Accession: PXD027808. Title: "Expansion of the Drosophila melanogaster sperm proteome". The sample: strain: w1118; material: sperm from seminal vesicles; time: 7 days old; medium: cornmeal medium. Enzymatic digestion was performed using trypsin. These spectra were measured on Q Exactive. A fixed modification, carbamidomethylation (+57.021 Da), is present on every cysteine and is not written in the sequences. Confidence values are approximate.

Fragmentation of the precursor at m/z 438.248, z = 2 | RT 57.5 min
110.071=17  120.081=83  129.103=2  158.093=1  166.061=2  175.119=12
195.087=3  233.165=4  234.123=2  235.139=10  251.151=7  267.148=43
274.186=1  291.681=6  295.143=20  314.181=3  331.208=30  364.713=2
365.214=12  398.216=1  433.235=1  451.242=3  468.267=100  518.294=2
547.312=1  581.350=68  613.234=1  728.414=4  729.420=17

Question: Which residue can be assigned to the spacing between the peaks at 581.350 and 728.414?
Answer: Spacing 147.064 -> phenylalanine (F), residue mass 147.068.

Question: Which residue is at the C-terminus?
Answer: R = arginine.

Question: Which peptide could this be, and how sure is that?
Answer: FFIHGVR
Estimated probability: 0.99
Competing matches: nothing close

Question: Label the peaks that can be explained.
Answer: immonium H 110.071; immonium F 120.081; y1-NH3 158.093; y1 175.119; internal HG 195.087; internal IH 251.151; a2 267.148; y2 274.186; b2 295.143; y3-NH3 314.181; y3 331.208; y6^2+ 364.713; internal FIH 398.216; y4-NH3 451.242; y4 468.267; y5 581.350; y6 728.414